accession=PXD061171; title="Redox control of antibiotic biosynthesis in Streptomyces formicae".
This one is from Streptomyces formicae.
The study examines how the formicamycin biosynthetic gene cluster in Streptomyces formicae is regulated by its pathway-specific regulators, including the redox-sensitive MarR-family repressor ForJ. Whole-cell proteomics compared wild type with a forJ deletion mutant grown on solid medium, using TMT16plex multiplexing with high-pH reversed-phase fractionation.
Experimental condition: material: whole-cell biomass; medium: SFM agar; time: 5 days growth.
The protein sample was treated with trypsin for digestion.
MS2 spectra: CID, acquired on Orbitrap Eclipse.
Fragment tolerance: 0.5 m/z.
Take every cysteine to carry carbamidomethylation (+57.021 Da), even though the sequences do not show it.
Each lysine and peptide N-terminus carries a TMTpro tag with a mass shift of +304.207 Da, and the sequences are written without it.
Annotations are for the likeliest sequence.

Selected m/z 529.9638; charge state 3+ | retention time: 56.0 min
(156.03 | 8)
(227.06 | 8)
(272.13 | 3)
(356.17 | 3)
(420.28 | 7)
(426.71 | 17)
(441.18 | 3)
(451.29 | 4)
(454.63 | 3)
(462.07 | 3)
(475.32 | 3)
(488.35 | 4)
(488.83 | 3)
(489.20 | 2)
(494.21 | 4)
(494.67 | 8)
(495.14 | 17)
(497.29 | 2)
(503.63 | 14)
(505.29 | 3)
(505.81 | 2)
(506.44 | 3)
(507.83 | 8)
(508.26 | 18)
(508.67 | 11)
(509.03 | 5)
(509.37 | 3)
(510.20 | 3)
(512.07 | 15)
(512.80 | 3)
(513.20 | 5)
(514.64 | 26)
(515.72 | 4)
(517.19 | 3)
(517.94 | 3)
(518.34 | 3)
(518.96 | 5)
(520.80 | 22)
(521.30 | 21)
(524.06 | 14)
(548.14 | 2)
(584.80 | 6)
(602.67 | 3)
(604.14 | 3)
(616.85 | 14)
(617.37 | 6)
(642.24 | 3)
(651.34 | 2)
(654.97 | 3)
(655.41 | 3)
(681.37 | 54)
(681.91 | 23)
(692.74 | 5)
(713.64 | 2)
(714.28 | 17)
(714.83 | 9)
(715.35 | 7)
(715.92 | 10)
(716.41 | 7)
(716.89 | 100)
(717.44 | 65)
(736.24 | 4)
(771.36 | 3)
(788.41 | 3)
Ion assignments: y1+ +H 156.03 | y2+ +A 227.06 | y3+ +E 356.17 | y6+ +PPW 736.24 | y7++ +K 584.80 | b1+ +D 420.28 | b2++ +K 426.71 | b5++ +PPW 616.85 | b6++ +E 681.37 | b7++ +A 716.89
Candidates, best first:
1. DKPPWEAH (confidence 0.99)
Intensity explained: 34%
Protein match: Diacylglycerol O-acyltransferase (KY5_7376, A0A291QLP0)
Protein positions: 86-93
Species: Streptomyces formicae
Neutral mass: 1586.870 Da
Peptide ends: one end was not made by the enzyme
Order taken from the database: P3-W5